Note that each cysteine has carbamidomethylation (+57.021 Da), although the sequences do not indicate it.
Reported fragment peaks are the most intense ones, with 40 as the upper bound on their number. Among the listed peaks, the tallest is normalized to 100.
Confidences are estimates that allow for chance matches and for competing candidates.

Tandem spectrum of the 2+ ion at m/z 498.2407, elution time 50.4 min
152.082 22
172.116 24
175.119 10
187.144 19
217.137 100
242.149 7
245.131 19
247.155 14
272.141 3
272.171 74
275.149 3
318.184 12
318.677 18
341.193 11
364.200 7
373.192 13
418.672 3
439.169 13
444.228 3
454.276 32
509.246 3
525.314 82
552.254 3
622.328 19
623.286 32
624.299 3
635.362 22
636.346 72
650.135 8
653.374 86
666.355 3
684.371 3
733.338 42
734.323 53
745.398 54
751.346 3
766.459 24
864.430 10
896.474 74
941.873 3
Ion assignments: 175.119 -> y1 +R; 272.171 -> y2 +P; 439.169 -> y3 +S[Phospho]; 552.254 -> y4 +I; 623.286 -> y5 +A; 751.346 -> y6 +Q; 864.430 -> y7 +L; 245.131 -> b2 +ML; 373.192 -> b3 +Q; 444.228 -> b4 +A; 341.193 -> y3-H3PO4; 454.276 -> y4-H3PO4; 525.314 -> y5-H3PO4; 653.374 -> y6-H3PO4; 733.338 -> y6-H2O; 734.323 -> y6-NH3; 766.459 -> y7-H3PO4; 217.137 -> a2; 242.149 -> LQ internal
Best candidate: MLQAIS[Phospho]PR
P(correct): 50%
Runners-up: MIQALS[Phospho]PR, probability 50%
These differ only by I and L, which have the same mass.

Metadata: This sample is of Carassius carassius origin. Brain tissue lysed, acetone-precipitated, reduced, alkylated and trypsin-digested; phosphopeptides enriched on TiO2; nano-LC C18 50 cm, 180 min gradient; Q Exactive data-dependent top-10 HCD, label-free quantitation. Sample details: material: brain; extract: phosphopeptides (TiO2 enrichment). For digestion, trypsin was used. Measurements were performed with Q Exactive as the instrument.